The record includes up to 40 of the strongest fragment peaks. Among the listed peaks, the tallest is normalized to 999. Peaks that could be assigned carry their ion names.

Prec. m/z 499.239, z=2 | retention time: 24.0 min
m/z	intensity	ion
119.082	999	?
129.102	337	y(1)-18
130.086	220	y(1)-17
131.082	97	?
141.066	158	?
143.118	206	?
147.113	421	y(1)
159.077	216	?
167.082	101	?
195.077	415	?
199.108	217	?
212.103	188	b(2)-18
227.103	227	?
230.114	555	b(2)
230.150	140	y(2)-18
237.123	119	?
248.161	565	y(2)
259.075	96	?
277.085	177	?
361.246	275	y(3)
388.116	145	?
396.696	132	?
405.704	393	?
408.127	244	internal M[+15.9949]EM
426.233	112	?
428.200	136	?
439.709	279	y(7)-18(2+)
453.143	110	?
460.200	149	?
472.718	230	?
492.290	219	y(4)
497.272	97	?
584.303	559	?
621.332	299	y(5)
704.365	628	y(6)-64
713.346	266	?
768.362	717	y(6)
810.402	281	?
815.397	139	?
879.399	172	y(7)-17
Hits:
#1 TQM[+15.9949]EMLTK - 0.99
Formula: C40H72N10O15S2
Bonds covered: 6 of 7
Taxon: Homo sapiens
Observed mass: 996.463 Da
Order not fixed by the main ion series: T1-Q2

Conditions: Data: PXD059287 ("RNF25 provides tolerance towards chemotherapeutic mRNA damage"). Taxonomy: Homo sapiens. Conditions of this sample: strain: HAP1; material: cells; dose: 5 µM; time: 4 hours; extract: diGly (ubiquitin remnant) peptide enrichment. Protease: trypsin. Recorded with HCD fragmentation (instrument: Q Exactive Plus).